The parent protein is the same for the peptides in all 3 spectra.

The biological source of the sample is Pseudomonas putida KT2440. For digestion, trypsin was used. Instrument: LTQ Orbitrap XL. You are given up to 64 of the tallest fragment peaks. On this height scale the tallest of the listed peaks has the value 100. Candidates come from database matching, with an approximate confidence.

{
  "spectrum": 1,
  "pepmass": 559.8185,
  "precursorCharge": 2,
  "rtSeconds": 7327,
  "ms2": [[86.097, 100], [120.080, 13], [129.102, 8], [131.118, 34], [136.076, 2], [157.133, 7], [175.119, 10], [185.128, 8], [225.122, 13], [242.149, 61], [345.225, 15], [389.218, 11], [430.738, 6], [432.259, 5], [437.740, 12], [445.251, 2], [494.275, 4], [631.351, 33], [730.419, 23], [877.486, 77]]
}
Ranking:
* LQFVAQGLSR (confident, 99%)
Fragment assignments:
immonium L/I: 86.097
immonium F: 120.080
y1: 175.119
b2-NH3: 225.122
b2: 242.149
b3: 389.218
y8-NH3^2: 430.738
y4: 432.259
y9-H2O^2: 494.275
y6: 631.351
y7: 730.419
y8: 877.486

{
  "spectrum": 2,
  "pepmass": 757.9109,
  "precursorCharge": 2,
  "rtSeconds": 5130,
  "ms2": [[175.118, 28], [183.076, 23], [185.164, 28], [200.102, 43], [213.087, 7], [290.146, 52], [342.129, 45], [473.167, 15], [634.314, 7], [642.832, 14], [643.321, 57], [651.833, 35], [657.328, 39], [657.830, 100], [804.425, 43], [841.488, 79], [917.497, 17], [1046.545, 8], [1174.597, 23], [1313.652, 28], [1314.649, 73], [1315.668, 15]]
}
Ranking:
* VIQQELGLTKDDR (confident, 99%)
Fragment assignments:
y1: 175.118
a2: 185.164
y2: 290.146
y5: 634.314
y11-H2O^2: 642.832
y11-NH3^2: 643.321
y11^2: 651.833
y7: 804.425
y8: 917.497
y9: 1046.545
y10: 1174.597

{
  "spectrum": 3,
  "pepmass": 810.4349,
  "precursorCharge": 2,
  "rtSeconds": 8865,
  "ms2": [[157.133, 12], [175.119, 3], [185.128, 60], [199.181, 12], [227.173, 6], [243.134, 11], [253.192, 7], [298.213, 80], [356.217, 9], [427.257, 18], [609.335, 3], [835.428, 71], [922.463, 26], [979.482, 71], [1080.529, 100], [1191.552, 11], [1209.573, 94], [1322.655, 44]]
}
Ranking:
* LAILETGSPEYAVTR (confident, 99%)
Fragment assignments:
a2: 157.133
y1: 175.119
b2: 185.128
internal IL-CO: 199.181
internal IL: 227.173
internal LE: 243.134
b3: 298.213
internal ILE: 356.217
internal AILE: 427.257
y5: 609.335
y7: 835.428
y8: 922.463
y9: 979.482
y10: 1080.529
y11-H2O: 1191.552
y11: 1209.573
y12: 1322.655

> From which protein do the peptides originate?
Lon protease (lon-I, Q88MX5).

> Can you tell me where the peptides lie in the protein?
LQFVAQGLSR (119-128), VIQQELGLTKDDR (270-282), LAILETGSPEYAVTR (313-327).

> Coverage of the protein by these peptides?
38 of its 805 residues (5%).